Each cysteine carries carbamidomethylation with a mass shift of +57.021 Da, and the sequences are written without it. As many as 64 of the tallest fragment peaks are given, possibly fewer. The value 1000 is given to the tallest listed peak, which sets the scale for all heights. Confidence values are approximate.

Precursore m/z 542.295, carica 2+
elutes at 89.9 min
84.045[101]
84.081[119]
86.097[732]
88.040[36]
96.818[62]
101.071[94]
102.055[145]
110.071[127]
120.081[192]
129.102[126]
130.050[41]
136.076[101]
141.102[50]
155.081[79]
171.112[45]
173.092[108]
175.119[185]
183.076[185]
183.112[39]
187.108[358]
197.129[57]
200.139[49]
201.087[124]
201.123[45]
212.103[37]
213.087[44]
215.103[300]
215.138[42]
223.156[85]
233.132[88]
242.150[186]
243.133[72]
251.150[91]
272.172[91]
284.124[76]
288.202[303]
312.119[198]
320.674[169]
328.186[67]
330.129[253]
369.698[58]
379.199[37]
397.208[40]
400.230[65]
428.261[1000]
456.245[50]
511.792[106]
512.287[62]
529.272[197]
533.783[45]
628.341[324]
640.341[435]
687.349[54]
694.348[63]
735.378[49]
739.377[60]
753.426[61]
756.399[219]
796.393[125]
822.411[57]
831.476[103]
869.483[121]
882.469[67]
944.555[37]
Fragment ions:
mz,ion
175.12,y1
272.17,y2
400.23,y3
529.27,y4
628.34,y5
756.40,y6
869.48,y7
215.10,b2
328.19,b3
456.25,b4
739.38,y6-NH3
369.70,y6-H2O^2+
88.04,a1
187.11,a2
533.78,p-NH3^2+
84.05,immonium E-H2O
86.10,immonium L/I
101.07,immonium Q
102.06,immonium E
Suggested sequence: DVLQVEQPR (confident)
PTMs: none; Formula: C46H78N14O16; Bonds covered: 7 of 8; Measured neutral mass: 1082.575 Da; Order not fixed by the main ion series: D1-V2
Further peaks fit a co-eluting peptide: EAELPDPGVR (2+, m/z 541.78): b2 201.09, b3 330.13, y4 428.26, y6 640.34, y7 753.43, y8 882.47

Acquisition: The sample: organism: Synechococcus; treatment: uninfected. Peptides were produced with trypsin as the protease. The spectra come from Q Exactive, and fragmentation was by HCD.